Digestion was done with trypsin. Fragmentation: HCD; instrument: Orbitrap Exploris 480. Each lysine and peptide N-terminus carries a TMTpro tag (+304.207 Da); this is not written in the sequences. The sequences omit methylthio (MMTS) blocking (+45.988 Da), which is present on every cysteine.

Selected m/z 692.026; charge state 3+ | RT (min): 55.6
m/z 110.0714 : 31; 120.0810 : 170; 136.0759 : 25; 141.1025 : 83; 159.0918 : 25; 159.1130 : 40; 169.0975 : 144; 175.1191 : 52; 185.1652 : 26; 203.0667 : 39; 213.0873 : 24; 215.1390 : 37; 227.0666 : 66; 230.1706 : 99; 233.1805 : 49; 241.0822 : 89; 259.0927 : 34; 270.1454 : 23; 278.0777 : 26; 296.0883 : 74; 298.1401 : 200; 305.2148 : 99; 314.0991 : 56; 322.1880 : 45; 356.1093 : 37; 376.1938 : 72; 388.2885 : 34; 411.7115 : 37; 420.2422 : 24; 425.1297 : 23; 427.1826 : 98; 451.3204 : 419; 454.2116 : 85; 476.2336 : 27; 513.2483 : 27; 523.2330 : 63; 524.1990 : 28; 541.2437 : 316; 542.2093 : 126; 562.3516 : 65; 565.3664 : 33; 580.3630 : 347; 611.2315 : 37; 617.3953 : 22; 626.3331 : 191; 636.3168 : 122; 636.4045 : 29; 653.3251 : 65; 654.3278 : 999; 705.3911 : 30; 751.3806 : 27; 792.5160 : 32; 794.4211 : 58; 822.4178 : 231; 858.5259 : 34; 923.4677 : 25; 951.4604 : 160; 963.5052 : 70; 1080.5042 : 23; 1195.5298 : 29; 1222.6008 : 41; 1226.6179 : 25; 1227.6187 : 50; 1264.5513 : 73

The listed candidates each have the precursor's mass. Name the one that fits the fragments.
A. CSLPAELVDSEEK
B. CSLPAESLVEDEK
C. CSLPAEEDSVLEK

C: CSLPAEEDSVLEK.

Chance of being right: 0.99
Peak assignments:
int PA-CO	141.1025
int PA	169.0975
int DS	203.0667
int EE-H2O	241.0822
int EE	259.0927
int PAE	298.1401
whole tag	305.2148
int PAEE	427.1826
y1	451.3204
b1	454.2116
a2	513.2483
b2-H2O	523.2330
b2	541.2437
int PAEED	542.2093
y2-H2O	562.3516
y2	580.3630
a3	626.3331
b3-H2O	636.3168
b3	654.3278
b4	751.3806
y4	792.5160
a5	794.4211
b5	822.4178
a6	923.4677
b6	951.4604
b7	1080.5042
b8	1195.5298
b9-H2O	1264.5513